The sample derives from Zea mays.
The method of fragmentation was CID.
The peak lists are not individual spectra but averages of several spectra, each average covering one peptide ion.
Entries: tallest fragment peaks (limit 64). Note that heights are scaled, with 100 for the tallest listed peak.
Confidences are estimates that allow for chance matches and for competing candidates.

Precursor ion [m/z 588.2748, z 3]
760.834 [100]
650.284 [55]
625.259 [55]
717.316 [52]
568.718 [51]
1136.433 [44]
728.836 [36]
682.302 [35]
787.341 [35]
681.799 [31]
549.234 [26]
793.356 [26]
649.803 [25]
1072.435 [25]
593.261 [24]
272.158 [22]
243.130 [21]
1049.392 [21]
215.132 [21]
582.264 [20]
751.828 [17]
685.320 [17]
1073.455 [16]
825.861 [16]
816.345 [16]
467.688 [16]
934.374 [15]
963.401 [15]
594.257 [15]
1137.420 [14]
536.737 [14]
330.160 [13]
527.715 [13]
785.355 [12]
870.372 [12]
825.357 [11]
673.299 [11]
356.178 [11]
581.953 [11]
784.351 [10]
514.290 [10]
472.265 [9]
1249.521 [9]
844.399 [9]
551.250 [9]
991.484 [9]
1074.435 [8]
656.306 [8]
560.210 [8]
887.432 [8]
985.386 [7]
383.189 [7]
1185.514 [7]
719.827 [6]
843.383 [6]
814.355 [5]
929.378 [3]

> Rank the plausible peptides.
LESALISDM(+15.99)HTDC(+57.02)VR, firm, 99%

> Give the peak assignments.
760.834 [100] y13(2+)
650.284 [55] y5
625.259 [55] y10(2+)
717.316 [52] y12(2+)
568.718 [51] y9(2+)
1136.433 [44] y9
728.836 [36] y13-CH4SO(2+)
682.302 [35] y11(2+)+i
787.341 [35] y6
681.799 [31] y11(2+)
549.234 [26] y4
793.356 [26] y14-CH4SO(2+)
649.803 [25] y11-CH4SO(2+)
1072.435 [25] y9-CH4SO
593.261 [24] y10-CH4SO(2+)
272.158 [22] SAL internal
243.130 [21] b2
1049.392 [21] y8
215.132 [21] a2
582.264 [20] precursor-H2O(3+)
751.828 [17] y13-H2O(2+)
685.320 [17] y12-CH4SO(2+)
1073.455 [16] y9-CH4SO+i
825.861 [16] y14(2+)+i
816.345 [16] y14-H2O(2+)
467.688 [16] y7(2+)
934.374 [15] y7
963.401 [15] n/a
594.257 [15] n/a
1137.420 [14] y9+i
536.737 [14] n/a
330.160 [13] b3
527.715 [13] n/a
785.355 [12] n/a
870.372 [12] y7-CH4SO
825.357 [11] y14(2+)
673.299 [11] y11-NH3(2+)
356.178 [11] n/a
581.953 [11] n/a
784.351 [10] n/a
514.290 [10] n/a
472.265 [9] n/a
1249.521 [9] y10
844.399 [9] n/a
551.250 [9] n/a
991.484 [9] n/a
1074.435 [8] n/a
656.306 [8] n/a
560.210 [8] y9-NH3(2+)
887.432 [8] n/a
985.386 [7] n/a
383.189 [7] b4-H2O
1185.514 [7] y10-CH4SO
719.827 [6] n/a
843.383 [6] n/a
814.355 [5] n/a
929.378 [3] n/a

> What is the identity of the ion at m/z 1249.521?
The peak at m/z 1249.521 is y10: the last 10 residues (ISDMHTDCVR), charge 1+.